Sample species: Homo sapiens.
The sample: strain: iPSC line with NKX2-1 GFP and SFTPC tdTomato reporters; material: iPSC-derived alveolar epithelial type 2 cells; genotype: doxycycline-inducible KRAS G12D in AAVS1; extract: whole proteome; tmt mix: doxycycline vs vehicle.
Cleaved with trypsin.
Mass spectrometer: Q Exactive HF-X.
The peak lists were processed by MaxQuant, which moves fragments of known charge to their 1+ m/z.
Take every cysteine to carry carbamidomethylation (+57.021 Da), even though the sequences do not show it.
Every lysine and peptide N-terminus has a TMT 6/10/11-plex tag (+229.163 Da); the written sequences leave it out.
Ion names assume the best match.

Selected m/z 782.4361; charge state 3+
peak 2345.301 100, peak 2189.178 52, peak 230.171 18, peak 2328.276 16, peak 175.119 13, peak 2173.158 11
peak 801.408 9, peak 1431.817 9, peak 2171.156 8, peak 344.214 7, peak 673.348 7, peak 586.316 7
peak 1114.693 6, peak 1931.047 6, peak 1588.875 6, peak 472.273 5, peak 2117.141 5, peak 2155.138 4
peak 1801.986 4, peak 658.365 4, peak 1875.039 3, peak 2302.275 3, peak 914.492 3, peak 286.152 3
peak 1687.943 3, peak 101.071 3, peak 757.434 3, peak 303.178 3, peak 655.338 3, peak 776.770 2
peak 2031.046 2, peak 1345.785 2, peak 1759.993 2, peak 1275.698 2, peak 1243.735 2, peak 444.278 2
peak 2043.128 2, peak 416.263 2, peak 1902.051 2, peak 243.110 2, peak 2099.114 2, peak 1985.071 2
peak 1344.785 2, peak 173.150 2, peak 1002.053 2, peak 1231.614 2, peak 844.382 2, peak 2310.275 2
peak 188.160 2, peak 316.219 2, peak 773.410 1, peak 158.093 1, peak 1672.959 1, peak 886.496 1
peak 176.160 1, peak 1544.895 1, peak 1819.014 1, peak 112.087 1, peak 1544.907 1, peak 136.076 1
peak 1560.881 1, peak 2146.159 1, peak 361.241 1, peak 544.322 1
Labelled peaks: y1 175.119 | y2 303.178 | y3 416.263 | y4 544.322 | y5 658.365 | y6 757.434 | y7 1114.693 | y8 1243.735 | y9 1344.785 | y10 1431.817 | y11 1544.895 | y12 1672.959 | y13 1759.993 | b1 344.214 | b2 472.273 | b3 586.316 | b4 673.348 | b5 801.408 | b6 914.492 | b9 1231.614 | b10 1588.875 | b11 1687.943 | b12 1801.986 | b14 2043.128 | y1-NH3 158.093 | y2-NH3 286.152 | y15-NH3 1985.071 | b4-H2O 655.338 | a1 316.219 | a2 444.278 | a5 773.410 | a6 886.496 | a10 1560.881 | precursor-NH3+++ 776.770 | precursor 2345.301 | imm. Q 101.071 | imm. R-NH3 112.087 | whole tag 230.171 | y9 13C 1345.785
Rank 1: NQNSQISTEKVNQLQR
How sure: 0.99
Chemical formula: C92[13C]8H171N29[15N]2O33; Calculated monoisotopic mass: 2344.2865 Da; Precursor error: +0.0 ppm; Intensity explained: 65%; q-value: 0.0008; Source protein: Rho-associated protein kinase 2 (ROCK2, O75116); Species: Homo sapiens; Measured neutral mass: 2344.286 Da; Residues whose order the peaks leave open: none